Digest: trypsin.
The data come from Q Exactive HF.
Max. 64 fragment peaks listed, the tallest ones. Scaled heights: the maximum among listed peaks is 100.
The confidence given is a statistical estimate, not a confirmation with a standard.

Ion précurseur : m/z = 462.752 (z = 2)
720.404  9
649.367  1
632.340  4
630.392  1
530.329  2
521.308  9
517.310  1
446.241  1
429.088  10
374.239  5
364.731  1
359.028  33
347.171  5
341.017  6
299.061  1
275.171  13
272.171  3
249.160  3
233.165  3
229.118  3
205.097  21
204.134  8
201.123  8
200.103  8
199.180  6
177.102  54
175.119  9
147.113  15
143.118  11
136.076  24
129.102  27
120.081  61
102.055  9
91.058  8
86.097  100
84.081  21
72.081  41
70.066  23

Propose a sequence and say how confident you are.
GFAQFVAGK
Probability correct: 99%

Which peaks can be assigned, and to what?
imm V 72.081
imm K-NH3 84.081
imm F 120.081
y1-H2O 129.102
y1 147.113
a2 177.102
int(AQ) 200.103
y2 204.134
b2 205.097
y3 275.171
int(FAQ) 347.171
y4 374.239
int(AQFV) 446.241
y5 521.308
y6-NH3 632.340
y6 649.367
y7 720.404